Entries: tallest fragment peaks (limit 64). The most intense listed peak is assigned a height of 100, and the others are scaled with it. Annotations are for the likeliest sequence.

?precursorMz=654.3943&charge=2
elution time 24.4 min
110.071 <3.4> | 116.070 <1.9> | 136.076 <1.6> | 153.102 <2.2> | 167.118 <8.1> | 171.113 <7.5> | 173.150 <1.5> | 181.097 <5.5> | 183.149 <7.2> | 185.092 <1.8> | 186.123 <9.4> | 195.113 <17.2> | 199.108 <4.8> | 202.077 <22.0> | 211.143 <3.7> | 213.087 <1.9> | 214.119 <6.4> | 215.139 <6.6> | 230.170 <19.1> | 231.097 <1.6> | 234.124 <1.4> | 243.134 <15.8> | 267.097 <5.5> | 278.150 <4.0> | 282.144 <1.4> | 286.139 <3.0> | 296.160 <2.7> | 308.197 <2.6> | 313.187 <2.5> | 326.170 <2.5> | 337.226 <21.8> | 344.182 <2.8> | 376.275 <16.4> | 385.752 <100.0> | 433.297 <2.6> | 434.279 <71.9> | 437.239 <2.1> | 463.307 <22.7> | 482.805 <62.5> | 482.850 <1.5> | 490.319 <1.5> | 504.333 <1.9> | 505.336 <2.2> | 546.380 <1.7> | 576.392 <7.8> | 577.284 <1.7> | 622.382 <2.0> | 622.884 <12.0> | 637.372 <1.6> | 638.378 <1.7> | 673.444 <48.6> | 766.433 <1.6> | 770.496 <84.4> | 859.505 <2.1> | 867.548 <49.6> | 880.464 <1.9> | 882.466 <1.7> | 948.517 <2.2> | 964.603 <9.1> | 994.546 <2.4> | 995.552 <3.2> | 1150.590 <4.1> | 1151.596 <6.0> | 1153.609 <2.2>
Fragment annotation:
167.118,internal PP-CO
171.113,internal TP-CO
181.097,internal TP-H2O
183.149,internal PI-CO
195.113,internal PP
199.108,internal TP
211.143,internal PI
213.087,internal ET-H2O
215.139,a2
230.170,tag ion
231.097,internal ET
243.134,b2
278.150,internal TPP-H2O
296.160,internal TPP
308.197,internal PPI
326.170,b3-H2O
344.182,b3
376.275,y1
385.752,y5^2
434.279,y6^2
463.307,y2
482.805,y7^2
576.392,y3
673.444,y4
770.496,y5
867.548,y6
964.603,y7
First choice: IETPPPPISK[TMT6plex]
How sure: 0.99
Mods: a TMT 6/10/11-plex tag on K10; Elemental formula: C58[13C]4H103N12[15N]O17; Error: +3.1 ppm; Bond coverage: 8 of 9; Order not fixed by the main ion series: I1-E2

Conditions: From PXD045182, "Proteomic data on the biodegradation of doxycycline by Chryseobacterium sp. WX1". Sampled organism(s): Chryseobacterium sp. P567. Protease for the digest: trypsin. The instrument was Orbitrap Exploris 480, and the fragmentation method was HCD.